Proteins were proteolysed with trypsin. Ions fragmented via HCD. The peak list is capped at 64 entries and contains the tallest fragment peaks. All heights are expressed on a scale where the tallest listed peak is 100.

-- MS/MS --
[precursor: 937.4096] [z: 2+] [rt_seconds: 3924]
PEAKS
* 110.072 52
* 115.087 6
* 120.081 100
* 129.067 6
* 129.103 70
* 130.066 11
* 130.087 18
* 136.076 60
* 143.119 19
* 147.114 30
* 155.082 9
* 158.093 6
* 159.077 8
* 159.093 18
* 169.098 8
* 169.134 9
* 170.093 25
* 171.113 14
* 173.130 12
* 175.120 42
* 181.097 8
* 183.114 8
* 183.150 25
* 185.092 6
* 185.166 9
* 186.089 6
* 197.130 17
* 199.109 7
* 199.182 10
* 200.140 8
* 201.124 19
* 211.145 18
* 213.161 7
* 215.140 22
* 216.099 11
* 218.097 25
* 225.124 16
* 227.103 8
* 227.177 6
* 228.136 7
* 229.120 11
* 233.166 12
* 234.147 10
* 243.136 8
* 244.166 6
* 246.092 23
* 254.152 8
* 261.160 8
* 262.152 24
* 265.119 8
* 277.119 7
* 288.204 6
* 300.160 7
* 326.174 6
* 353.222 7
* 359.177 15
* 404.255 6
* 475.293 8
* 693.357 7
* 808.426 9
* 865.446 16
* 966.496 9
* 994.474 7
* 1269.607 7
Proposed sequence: EYESEEIDWDNLGFK
Posterior probability: 60%
Measured neutral mass: 1872.805 Da
Peak labels:
120.081 imm F
129.103 y1-H2O+
130.087 y1-NH3+
136.076 imm Y
147.114 y1+
159.093 imm W
265.119 a2+
693.357 y6+
994.474 y8+